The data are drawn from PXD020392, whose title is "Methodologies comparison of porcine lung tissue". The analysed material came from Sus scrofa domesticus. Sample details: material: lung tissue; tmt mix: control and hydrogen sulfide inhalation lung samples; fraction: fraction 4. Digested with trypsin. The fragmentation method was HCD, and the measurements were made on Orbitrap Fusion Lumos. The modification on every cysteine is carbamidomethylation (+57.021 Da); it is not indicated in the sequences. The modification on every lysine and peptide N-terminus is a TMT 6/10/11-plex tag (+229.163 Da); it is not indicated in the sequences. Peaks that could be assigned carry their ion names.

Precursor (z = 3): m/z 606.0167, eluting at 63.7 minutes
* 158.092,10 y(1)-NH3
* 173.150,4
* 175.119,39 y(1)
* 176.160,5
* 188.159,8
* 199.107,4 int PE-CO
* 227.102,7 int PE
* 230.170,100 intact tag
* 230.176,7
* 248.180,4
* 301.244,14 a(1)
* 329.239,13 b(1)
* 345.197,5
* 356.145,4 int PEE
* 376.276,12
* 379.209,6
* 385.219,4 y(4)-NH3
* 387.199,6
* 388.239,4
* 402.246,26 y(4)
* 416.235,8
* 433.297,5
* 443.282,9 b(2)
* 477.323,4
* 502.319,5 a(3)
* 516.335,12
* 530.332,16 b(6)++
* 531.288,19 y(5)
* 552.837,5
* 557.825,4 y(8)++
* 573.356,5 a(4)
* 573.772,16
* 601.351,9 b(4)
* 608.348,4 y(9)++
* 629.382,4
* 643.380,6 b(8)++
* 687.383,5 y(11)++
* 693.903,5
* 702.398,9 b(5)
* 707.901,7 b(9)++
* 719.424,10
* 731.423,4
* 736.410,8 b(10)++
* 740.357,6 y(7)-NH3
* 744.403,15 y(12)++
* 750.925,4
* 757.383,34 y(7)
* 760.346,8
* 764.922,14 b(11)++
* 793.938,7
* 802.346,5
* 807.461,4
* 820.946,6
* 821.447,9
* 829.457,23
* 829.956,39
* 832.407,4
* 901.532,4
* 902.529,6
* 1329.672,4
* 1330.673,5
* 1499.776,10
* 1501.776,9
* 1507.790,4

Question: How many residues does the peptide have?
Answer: 13 residues in total.

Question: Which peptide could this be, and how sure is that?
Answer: VNSATKPEEGGLR (firm, 99%)

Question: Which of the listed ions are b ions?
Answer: b1, b2, b4, b5, b6, b8, b9, b10 and b11.

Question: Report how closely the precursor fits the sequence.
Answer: The computed m/z is 606.0158; the error is therefore +1.5 ppm.

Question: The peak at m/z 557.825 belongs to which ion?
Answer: m/z 557.825 is due to y(8)++, that is, the last 8 residues (KPEEGGLR), charge 2+.